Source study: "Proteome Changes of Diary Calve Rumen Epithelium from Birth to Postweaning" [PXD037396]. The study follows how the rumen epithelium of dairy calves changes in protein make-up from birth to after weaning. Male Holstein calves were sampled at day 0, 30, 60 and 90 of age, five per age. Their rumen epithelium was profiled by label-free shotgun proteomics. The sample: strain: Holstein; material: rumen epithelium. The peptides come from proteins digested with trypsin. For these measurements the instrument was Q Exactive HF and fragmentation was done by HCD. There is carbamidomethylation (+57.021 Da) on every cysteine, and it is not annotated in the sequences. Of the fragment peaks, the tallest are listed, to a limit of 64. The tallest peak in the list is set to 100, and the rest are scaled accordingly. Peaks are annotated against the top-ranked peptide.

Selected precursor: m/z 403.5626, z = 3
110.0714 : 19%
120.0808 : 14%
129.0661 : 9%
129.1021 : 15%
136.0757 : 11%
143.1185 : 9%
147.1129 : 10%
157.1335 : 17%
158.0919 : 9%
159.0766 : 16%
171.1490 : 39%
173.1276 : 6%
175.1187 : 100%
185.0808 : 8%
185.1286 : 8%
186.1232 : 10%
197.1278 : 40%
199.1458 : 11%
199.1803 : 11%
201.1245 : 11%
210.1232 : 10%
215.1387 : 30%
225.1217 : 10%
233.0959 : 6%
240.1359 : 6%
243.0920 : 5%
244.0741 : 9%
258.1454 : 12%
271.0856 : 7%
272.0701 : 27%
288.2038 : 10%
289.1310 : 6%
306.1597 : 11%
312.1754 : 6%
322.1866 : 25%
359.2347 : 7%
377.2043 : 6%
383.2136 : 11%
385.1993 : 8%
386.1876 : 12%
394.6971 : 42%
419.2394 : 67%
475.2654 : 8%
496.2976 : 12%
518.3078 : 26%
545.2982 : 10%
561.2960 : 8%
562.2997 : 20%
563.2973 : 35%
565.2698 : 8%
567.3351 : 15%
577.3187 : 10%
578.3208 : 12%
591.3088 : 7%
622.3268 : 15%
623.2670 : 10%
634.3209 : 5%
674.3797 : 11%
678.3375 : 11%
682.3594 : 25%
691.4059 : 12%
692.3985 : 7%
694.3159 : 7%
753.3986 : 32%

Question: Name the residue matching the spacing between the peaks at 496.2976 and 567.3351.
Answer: Here the gap is 71.0375, a match for alanine (A) with its residue mass of 71.0371.

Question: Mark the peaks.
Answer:
* 175.1187 = y1
* 171.1490 = a2
* 753.3986 = y7
* 322.1866 = internal-LAH
* 682.3594 = y6
* 110.0714 = immonium H
* 567.3351 = y5
* 258.1454 = internal-VTG
* 496.2976 = y4
* 383.2136 = y3
* 199.1458 = b2
* 158.0919 = y1-NH3
* 240.1359 = internal-VTG-H2O
* 312.1754 = y2
* 377.2043 = y7++

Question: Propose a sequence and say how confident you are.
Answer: VVTGVAN[+0.9840]ALAHR [0.99]

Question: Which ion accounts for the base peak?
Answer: m/z 175.1187 is identified as y1, representing the last residue (R), charge 1+.

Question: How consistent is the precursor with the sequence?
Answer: Calculation gives m/z 403.5630, hence an error of -1.1 ppm.

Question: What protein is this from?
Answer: Hemoglobin fetal subunit beta (P02081), residues 132 to 143; it is shared, with other genes numbering 1.